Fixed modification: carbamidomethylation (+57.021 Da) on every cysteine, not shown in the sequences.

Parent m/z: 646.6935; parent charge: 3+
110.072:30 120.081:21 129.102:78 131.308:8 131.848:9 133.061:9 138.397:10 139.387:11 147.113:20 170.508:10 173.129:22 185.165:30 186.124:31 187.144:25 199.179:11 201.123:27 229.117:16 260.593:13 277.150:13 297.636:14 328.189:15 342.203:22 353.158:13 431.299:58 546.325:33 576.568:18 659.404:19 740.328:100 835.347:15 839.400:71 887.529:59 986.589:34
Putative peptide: TNHTSAQVIVDLLDVGKK [confident]
Modifications: none | Chemical formula: C84H144N24O28 | Mass error: +0.2 ppm | Matched intensity: 74% | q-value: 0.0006
Interpreted peaks: 740.328 [b7]; 129.102 [y1-H2O]; 839.400 [b8]; 887.529 [y8]; 431.299 [y4]; 986.589 [y9]; 546.325 [y5]; 186.124 [internal GK]; 110.072 [H immonium]; 201.123 [internal DL-CO]; 342.203 [internal DLL]; 147.113 [y1]; 659.404 [y6]; 229.117 [internal DL]; 328.189 [internal IVD]; 297.636 [b6-H2O²⁺]; 353.158 [b3]

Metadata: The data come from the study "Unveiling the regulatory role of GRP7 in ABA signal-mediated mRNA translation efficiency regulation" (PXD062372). Source organism: Arabidopsis thaliana. Sample details: material: seedlings, 3 days old; strain: Col-0; genotype: wild type (no FLAG tag); extract: anti-FLAG immunoprecipitate; method: in-gel digest, nanoLC-MS/MS Q Exactive. The peptides result from digestion with trypsin. The technique used to fragment the peptides was HCD.